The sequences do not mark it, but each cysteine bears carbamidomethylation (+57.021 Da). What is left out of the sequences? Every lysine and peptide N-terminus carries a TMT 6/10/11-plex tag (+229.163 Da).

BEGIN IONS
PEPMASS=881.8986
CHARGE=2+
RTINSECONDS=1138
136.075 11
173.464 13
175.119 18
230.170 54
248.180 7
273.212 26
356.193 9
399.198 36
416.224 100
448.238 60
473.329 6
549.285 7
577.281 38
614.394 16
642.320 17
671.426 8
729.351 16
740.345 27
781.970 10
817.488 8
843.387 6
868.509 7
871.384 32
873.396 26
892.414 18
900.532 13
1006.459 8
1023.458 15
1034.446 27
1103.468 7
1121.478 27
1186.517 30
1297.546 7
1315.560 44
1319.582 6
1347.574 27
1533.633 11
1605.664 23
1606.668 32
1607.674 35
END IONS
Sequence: W(diox)EYMYSPEPGSR - 0.90
Mods: dioxidation on W1; Elemental formula: C76[13C]4H112N17[15N]O25S; Theoretical neutral mass: 1761.7871 Da; Bonds covered: 8 of 11; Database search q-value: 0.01; Source protein: coproporphyrinogen oxidase (CTHT_0005000, G0RY10); Stretches of unproven order: P7-E8, P9-S11
Fragment matches: 175.119 = y(1) +R, 416.224 = y(4) +PGS, 642.320 = y(6) +PE, 729.351 = y(7) +S, 892.414 = y(8) +Y, 1023.458 = y(9) +M, 1186.517 = y(10) +Y, 1315.560 = y(11) +E, 448.238 = b(1) +W(diox), 577.281 = b(2) +E, 740.345 = b(3) +Y, 871.384 = b(4) +M, 1034.446 = b(5) +Y, 1121.478 = b(6) +S, 1347.574 = b(8) +PE, 399.198 = y(4)-17, 1297.546 = y(11)-18, 1103.468 = b(6)-18, 549.285 = a(2), 843.387 = a(4), 1006.459 = a(5), 1319.582 = a(8), 136.075 = imm. Y, 230.170 = intact tag

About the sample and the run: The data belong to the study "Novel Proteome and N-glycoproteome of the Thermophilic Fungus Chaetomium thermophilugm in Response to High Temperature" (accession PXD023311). Species: Thermochaetoides thermophila. Sample conditions: strain: CGMCC 3.17990; material: mycelium; medium: CCM medium; time: 3 days growth; temperature: 30, 50 and 55 °C mixed in one TMT set; fraction: 15. The digesting enzyme was trypsin. Setup: Q Exactive Plus, HCD.